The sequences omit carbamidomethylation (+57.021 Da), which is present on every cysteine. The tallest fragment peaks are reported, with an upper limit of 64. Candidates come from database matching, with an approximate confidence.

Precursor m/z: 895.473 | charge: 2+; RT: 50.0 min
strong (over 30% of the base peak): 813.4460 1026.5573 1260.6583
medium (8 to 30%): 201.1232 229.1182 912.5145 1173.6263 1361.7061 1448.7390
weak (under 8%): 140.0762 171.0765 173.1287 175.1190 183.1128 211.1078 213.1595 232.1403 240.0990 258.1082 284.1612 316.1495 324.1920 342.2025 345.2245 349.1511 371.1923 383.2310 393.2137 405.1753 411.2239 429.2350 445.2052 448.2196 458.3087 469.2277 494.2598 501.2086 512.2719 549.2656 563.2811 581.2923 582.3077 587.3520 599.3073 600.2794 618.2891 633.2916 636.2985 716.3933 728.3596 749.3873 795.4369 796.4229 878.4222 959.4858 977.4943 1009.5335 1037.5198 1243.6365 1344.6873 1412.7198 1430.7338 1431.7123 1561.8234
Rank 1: EVLSTSFNVPEELLGR (99%)
Modifications: none
Intensity explained: 87%
Backbone bonds with an ion: 14 of 15
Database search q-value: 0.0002
Precursor neutral mass: 1788.931 Da
Assigned peaks: 175.1190 (y1), 201.1232 (a2), 211.1078 (b2-H2O), 213.1595 (internal VL), 229.1182 (b2), 232.1403 (y2), 324.1920 (b3-H2O), 342.2025 (b3), 345.2245 (y3), 349.1511 (internal SFN), 411.2239 (b4-H2O), 429.2350 (b4), 448.2196 (internal SFNV), 458.3087 (y4), 469.2277 (internal PEEL), 512.2719 (b5-H2O), 587.3520 (y5), 599.3073 (b6-H2O), 716.3933 (y6), 795.4369 (y7-H2O), 796.4229 (y7-NH3), 813.4460 (y7), 878.4222 (b8), 912.5145 (y8), 959.4858 (b9-H2O), 977.4943 (b9), 1009.5335 (y9-NH3), 1026.5573 (y9), 1173.6263 (y10), 1243.6365 (y11-NH3), 1260.6583 (y11), 1344.6873 (y12-NH3), 1361.7061 (y12), 1430.7338 (y13-H2O), 1431.7123 (y13-NH3), 1448.7390 (y13), 1561.8234 (y14)

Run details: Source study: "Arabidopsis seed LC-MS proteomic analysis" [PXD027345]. Organism(s): Arabidopsis thaliana. Experimental condition: strain: Columbia-0; material: germinating seeds; genotype: wild type; extract: total protein, chloroform/methanol precipitation, tryptic digest. Protease used: trypsin. These are HCD spectra acquired on Q Exactive HF.